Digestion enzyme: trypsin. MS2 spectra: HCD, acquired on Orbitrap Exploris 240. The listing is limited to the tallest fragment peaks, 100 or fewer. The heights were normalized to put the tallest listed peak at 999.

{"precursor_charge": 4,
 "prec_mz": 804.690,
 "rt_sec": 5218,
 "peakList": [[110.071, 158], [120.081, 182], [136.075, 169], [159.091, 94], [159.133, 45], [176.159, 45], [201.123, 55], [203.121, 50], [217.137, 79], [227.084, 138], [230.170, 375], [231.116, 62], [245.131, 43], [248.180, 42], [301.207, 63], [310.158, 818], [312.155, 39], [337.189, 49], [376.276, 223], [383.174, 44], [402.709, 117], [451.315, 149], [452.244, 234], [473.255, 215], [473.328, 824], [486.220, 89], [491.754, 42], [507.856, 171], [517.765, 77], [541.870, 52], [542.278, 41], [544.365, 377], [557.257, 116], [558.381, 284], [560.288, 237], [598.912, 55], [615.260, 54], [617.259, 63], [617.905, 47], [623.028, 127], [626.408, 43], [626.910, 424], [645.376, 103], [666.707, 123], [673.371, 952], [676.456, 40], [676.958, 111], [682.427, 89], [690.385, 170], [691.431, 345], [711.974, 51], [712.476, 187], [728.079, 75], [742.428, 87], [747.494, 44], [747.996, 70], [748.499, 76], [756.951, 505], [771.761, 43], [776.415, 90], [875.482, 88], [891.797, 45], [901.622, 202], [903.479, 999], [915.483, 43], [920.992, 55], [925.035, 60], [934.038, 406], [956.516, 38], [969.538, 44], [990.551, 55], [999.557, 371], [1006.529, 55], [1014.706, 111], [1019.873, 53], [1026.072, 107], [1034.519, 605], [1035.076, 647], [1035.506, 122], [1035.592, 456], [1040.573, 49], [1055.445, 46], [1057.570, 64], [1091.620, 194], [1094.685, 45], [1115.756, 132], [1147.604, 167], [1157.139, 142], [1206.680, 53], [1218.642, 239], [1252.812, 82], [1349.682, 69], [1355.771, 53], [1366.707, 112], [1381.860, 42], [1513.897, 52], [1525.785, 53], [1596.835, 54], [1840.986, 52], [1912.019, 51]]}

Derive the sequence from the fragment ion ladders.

Precursor: m/z 804.690; charge: 4+; neutral mass: 3214.731 Da.

y series, reading in from the C-terminus, initial value water plus a proton (19.018):
y1 376.276: +357.258 = K(+229.16)
y2 473.328: +97.052 = P
y3 544.365: +71.037 = A
y4 901.622: +357.257 = K(+229.16)
y5 1014.706: +113.084 = L/I
y6 1115.756: +101.050 = T
y7 1252.812: +137.056 = H
y8 1381.860: +129.048 = E
Delta (MH+ - last y): 1833.88 = a stretch that the mass alone does not identify

The b series goes from the N-terminus, and its starting value is a proton (1.007):
b1 301.207: +300.200 = A with the terminal +229.16
b3 473.255: +172.048 = a gap that fits D + G (order open)
b4 560.288: +87.033 = S
b5 673.371: +113.083 = L/I
b7 903.479: +230.108 = a gap that fits E + T, or M + V (order open)
b8 1034.519: +131.040 = M
b9 1147.604: +113.085 = L/I
b10 1218.642: +71.038 = A
b11 1349.682: +131.040 = M

From b 1349.682, y 1381.860 and the neutral mass: 485.20 = a stretch that the mass alone does not identify

Together the steps give (tmt)-A<gap 172.048>SL<gap 230.108>MLAM<gap 485.20>EHTLK(tmt)APK(tmt), with each open stretch written as its mass. I and L are not distinguished.

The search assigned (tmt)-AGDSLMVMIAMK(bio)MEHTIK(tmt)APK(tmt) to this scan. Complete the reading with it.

- GD: calculated 172.048, observed 172.048
- MV: calculated 230.109, observed 230.108
- K(bio)M: calculated 485.213, observed 485.20
Total: 3214.738 Da calculated, 3214.731 Da from the precursor.

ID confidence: 0.90
Peak annotations:
  110.071 imm. H
  201.123 int. SL
  203.121 int. MV-CO
  217.137 int. LM-CO
  230.170 whole tag
  231.116 int. MV
  245.131 int. LM
  301.207 b1
  376.276 y1
  451.315 y4^2+
  473.255 b3
  473.328 y2
  486.220 int. MK(bio)
  507.856 y5^2+
  542.278 b4-H2O
  544.365 y3
  557.257 int. AMK(bio)
  558.381 y6^2+
  560.288 b4
  615.260 int. K(bio)ME
  617.259 int. MK(bio)M
  617.905 y7-H2O^2+
  623.028 y10^3+
  626.910 y7^2+
  645.376 a5
  666.707 y11^3+
  673.371 b5
  682.427 y8-H2O^2+
  690.385 y12^3+
  691.431 y8^2+
  728.079 y13^3+
  756.951 y9^2+
  771.761 y14^3+
  875.482 a7
  901.622 y4
  903.479 b7
  925.035 y10-H2O^2+
  934.038 y10^2+
  990.551 y11-H2O^2+
  999.557 y11^2+
  1006.529 a8
  1014.706 y5
  1026.072 y12-H2O^2+
  1034.519 b8
  1035.076 y12^2+
  1091.620 y13^2+
  1115.756 y6
  1147.604 b9
  1157.139 y14^2+
  1206.680 y15^2+
  1218.642 b10
  1252.812 y7
  1349.682 b11
  1381.860 y8